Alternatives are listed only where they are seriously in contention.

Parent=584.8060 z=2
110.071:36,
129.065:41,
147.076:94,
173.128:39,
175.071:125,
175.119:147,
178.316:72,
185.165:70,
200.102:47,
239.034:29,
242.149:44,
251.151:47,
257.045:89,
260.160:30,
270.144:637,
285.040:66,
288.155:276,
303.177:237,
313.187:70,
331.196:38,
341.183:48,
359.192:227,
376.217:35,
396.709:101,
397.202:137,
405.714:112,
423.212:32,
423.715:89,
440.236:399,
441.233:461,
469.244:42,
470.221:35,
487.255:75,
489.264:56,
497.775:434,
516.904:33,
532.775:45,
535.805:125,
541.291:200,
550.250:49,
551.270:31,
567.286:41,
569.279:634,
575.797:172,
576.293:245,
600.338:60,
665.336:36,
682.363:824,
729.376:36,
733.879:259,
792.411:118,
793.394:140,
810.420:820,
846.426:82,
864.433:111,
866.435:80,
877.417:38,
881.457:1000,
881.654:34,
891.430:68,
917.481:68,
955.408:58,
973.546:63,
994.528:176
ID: SSLAQLEHQR (very strong, 99%)
Modifications: none | Share of listed intensity explained: 84% | Bonds covered: 9 of 9 | Residues the ladder does not order: none
Peak annotations:
110.071:36 (imm. H),
129.065:41 (?),
147.076:94 (a2),
173.128:39 (?),
175.071:125 (b2),
175.119:147 (y1),
178.316:72 (?),
185.165:70 (?),
200.102:47 (internal-AQ),
239.034:29 (?),
242.149:44 (internal-QL),
251.151:47 (?),
257.045:89 (?),
260.160:30 (a3),
270.144:637 (b3-H2O),
285.040:66 (?),
288.155:276 (b3),
303.177:237 (y2),
313.187:70 (internal-LAQ),
331.196:38 (a4),
341.183:48 (b4-H2O),
359.192:227 (b4),
376.217:35 (?),
396.709:101 (y6-H2O++),
397.202:137 (y6-NH3++),
405.714:112 (y6++),
423.212:32 (y3-NH3),
423.715:89 (?),
440.236:399 (y3),
441.233:461 (y7++),
469.244:42 (b5-H2O),
470.221:35 (b5-NH3),
487.255:75 (b5),
489.264:56 (y8-NH3++),
497.775:434 (y8++),
516.904:33 (?),
532.775:45 (y9-NH3++),
535.805:125 (?),
541.291:200 (y9++),
550.250:49 (?),
551.270:31 (y4-H2O),
567.286:41 (?),
569.279:634 (y4),
575.797:172 (precursor-H2O++),
576.293:245 (precursor-NH3++),
600.338:60 (b6),
665.336:36 (y5-NH3),
682.363:824 (y5),
729.376:36 (b7),
733.879:259 (?),
792.411:118 (y6-H2O),
793.394:140 (y6-NH3),
810.420:820 (y6),
846.426:82 (?),
864.433:111 (y7-NH3),
866.435:80 (b8),
877.417:38 (?),
881.457:1000 (y7),
881.654:34 (?),
891.430:68 (?),
917.481:68 (?),
955.408:58 (?),
973.546:63 (?),
994.528:176 (?)

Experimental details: The study's record names Yarrowia lipolytica and Rhodotorula toruloides. The sample: strain: IFO0880; material: cells; method: label-free data-dependent acquisition, Orbitrap Fusion Lumos. The digesting enzyme was trypsin. Peptides were fragmented with HCD.